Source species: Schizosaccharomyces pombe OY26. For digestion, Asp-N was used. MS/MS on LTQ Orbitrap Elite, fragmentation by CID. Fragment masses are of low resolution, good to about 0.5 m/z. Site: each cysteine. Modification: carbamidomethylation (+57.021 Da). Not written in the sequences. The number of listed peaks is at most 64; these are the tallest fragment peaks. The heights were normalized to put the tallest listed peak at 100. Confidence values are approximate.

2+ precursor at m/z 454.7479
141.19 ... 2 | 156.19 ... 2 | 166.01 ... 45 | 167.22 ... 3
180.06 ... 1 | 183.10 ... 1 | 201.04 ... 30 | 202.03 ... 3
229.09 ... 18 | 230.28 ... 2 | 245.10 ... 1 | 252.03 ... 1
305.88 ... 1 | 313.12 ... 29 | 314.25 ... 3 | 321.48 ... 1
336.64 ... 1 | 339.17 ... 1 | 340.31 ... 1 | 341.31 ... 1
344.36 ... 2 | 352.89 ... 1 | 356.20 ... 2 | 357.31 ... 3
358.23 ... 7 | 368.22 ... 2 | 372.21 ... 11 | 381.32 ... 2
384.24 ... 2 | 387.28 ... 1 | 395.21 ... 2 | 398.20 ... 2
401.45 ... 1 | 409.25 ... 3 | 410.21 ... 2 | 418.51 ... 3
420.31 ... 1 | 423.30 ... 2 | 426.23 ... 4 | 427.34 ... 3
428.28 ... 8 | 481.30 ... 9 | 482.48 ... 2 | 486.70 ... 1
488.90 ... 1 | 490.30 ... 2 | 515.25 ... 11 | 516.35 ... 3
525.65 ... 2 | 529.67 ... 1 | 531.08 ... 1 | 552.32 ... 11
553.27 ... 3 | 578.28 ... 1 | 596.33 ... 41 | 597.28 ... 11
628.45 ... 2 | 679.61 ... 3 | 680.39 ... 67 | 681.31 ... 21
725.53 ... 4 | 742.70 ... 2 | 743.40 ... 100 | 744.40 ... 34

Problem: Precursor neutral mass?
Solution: 907.481 Da, the result of (m/z minus 1.00728) times 2.

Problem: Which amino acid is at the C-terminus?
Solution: Phenylalanine (F).

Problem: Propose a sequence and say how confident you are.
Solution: DIKAPAFF
Certainty: firm

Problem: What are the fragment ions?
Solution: 743.40 -> b7 | 680.39 -> y6 | 166.01 -> y1 | 596.33 -> b6 | 744.40 -> b7 M+1 | 201.04 -> a2 | 313.12 -> y2 | 681.31 -> y6 M+1 | 229.09 -> b2 | 597.28 -> b6 M+1 | 552.32 -> y5 | 372.21 -> b7++ | 481.30 -> y4 | 428.28 -> b4 | 725.53 -> b7-H2O | 553.27 -> y5 M+1 | 357.31 -> b3 | 482.48 -> y4 M+1